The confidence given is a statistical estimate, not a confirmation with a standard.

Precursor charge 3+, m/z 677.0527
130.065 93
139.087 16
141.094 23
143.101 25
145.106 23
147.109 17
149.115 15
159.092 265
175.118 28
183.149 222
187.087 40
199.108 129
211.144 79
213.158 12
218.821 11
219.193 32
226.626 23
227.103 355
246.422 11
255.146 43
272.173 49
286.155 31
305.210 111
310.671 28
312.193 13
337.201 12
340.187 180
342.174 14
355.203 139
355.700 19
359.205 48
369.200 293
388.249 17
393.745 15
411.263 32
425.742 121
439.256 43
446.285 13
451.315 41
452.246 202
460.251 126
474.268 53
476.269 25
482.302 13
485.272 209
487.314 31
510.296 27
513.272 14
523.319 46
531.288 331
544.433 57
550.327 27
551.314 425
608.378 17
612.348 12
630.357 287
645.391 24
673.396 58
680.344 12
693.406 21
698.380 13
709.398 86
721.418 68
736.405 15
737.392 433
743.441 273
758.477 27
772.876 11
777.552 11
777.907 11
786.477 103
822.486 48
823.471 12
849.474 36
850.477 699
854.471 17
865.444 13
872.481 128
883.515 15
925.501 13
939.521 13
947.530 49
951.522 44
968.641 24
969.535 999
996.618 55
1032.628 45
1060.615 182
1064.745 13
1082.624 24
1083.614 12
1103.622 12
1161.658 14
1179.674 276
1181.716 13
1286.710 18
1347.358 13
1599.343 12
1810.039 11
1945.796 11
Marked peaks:
175.118  y1 +R
272.173  y2 +P
359.205  y3 +S
460.251  y4 +T
531.288  y5 +A
630.357  y6 +V
743.441  y7 +L
872.481  y8 +E
969.535  y9 +P
485.272  y9^2
1082.624  y10 +I
1179.674  y11 +P
452.246  b1 +[iTRAQ8plex]-M[Oxidation]
551.314  b2 +V
737.392  b3 +W
850.477  b4 +L
947.530  b5 +P
1060.615  b6 +I
1286.710  b8 +PE
255.146  y2-NH3
342.174  y3-NH3
513.272  y5-H2O
612.348  y6-H2O
854.471  y8-H2O
951.522  y9-H2O
476.269  y9-H2O^2
1161.658  y11-H2O
487.314  b2-CH4SO
673.396  b3-CH4SO
786.477  b4-CH4SO
996.618  b6-CH4SO
523.319  a2
709.398  a3
822.486  a4
183.149  internal-LP-CO
199.108  internal-PE-CO
211.144  internal-LP
213.158  internal-LV
227.103  internal-PE
286.155  internal-VW
340.187  internal-IPE
439.256  internal-PELV
550.327  internal-PIPEL
159.092  W immonium
305.210  intact tag
Peptide call: [iTRAQ8plex]-M[Oxidation]VWLPIPELVATSPR, confident, 99%
Modifications: an iTRAQ 8-plex tag on the N-terminus and oxidation on M1
Calculated mass: 2028.1385 Da
Cleavages seen: 14 of 14
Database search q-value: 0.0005
Source protein: Phosphofructokinase domain-containing protein (PTTT1_LOCUS18277, A0A8J9S3Q8)
Location: 509-523

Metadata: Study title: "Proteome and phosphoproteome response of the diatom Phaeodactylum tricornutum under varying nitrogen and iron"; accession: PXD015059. The sample was sourced from Phaeodactylum tricornutum. Experimental condition: material: cells. The protease here was trypsin. The instrument in this experiment was LTQ Orbitrap Velos.